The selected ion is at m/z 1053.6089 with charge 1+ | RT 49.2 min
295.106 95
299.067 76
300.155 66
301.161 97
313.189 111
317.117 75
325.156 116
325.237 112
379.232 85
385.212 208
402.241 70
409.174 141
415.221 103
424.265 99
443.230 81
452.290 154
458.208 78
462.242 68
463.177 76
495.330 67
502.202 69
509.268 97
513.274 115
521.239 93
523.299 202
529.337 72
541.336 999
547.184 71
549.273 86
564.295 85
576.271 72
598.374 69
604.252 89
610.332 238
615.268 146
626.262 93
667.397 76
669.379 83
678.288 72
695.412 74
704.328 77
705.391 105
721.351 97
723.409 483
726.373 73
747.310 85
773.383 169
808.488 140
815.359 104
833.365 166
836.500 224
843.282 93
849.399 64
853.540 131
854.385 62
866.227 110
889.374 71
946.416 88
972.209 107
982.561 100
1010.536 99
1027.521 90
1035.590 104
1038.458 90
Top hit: AEIAQPLLQA
P(correct): 0.99
Modified residues: none | Molecular formula: C47H80N12O15 | Calculated monoisotopic mass: 1052.5866 Da | Precursor error: +14.2 ppm | Bonds covered: 7 of 9 | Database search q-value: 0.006 | Order not fixed by the main ion series: I3-A4, Q9-A10
Annotated peaks:
| m/z | ion |
|---|---|
| 541.34 | y5 |
| 669.38 | y6 +Q |
| 853.54 | y8 +IA |
| 982.56 | y9 +E |
| 385.21 | b4 |
| 513.27 | b5 +Q |
| 610.33 | b6 +P |
| 723.41 | b7 +L |
| 836.50 | b8 +L |
| 313.19 | y3-H2O |
| 705.39 | b7-H2O |
| 695.41 | a7 |
| 1035.59 | p-H2O |
| 452.29 | int. QPLL |

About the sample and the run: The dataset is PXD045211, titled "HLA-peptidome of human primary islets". Organism of origin: Homo sapiens. Sample details: material: pancreatic islets; clinical group: non-diabetic donor; treatment: none (untreated); extract: HLA class I-bound peptides (W6/32 immunoprecipitation). These peptides were analyzed without prior protease digestion. What were the spectra measured on? timsTOF SCP.